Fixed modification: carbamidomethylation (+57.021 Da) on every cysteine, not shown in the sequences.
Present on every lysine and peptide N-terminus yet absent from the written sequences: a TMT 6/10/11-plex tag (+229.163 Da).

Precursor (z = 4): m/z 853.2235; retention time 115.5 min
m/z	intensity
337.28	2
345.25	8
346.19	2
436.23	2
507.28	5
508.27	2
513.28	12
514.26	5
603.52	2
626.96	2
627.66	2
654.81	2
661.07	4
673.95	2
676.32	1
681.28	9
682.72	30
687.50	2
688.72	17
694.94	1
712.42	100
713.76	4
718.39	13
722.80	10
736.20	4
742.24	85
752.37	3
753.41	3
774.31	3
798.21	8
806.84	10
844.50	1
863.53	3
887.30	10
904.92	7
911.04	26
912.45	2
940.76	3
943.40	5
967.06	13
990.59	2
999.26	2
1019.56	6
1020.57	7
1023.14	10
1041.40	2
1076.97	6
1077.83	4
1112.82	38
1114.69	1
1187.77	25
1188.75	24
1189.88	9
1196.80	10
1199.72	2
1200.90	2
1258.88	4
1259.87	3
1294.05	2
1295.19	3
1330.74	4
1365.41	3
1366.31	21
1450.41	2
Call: EEPPRPVAPVAAPAPVATTAAPAPVAAPAPAPTQ (prob. 0.90)
Modifications: only the fixed ones | Molecular formula: C152[13C]4H250N39[15N]O45 | Monoisotopic mass: 3408.8608 Da | Precursor error: +1.2 ppm | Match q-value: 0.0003 | Taxon: Paratrimastix pyriformis | Measured neutral mass: 3408.865 Da
Fragment assignments: 345.25 = y3; 513.28 = y5; 681.28 = y7; 752.37 = y8; 1019.56 = y11; 1187.77 = y13; 1258.88 = y14; 722.80 = b12^2+; 806.84 = b14^2+; 1041.40 = b19^2+; 1076.97 = b20^2+; 514.26 = y5 isotope; 1188.75 = y13 isotope; 1259.87 = y14 isotope

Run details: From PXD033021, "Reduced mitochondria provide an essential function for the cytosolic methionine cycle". This sample is of Paratrimastix pyriformis origin. The sample: material: cells; tmt channels: differential centrifugation subcellular fractions (LOPIT). Digestion: trypsin. Spectra from Orbitrap Fusion, fragmentation method CID. MS2 resolution: low (0.5 m/z tolerance).